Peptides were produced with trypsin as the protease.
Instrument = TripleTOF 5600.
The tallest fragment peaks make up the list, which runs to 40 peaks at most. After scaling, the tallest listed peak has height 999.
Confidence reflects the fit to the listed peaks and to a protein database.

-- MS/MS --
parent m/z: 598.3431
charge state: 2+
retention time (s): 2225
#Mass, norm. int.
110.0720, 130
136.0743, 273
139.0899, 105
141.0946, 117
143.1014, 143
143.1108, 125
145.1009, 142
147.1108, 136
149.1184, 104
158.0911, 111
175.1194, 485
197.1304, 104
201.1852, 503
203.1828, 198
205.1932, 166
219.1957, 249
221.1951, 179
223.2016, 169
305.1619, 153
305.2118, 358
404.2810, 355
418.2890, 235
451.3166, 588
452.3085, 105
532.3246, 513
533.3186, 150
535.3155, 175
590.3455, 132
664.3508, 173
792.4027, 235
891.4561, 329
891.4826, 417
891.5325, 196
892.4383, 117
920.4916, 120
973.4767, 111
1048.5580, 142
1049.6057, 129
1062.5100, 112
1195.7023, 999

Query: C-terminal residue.
Arginine, written R.

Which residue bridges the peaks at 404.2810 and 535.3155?
Subtraction gives 131.0345, which matches the residue mass of methionine (M) (131.0405).

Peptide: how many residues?
7 amino acid residues.

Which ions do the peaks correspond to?
158.0911: y1-NH3
175.1194: y1
305.1619: y2-NH3
305.2118: whole tag
404.2810: b1
532.3246: y4
535.3155: b2
792.4027: y6

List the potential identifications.
#1 [iTRAQ8plex]-VMEPLFR (prob. 98%)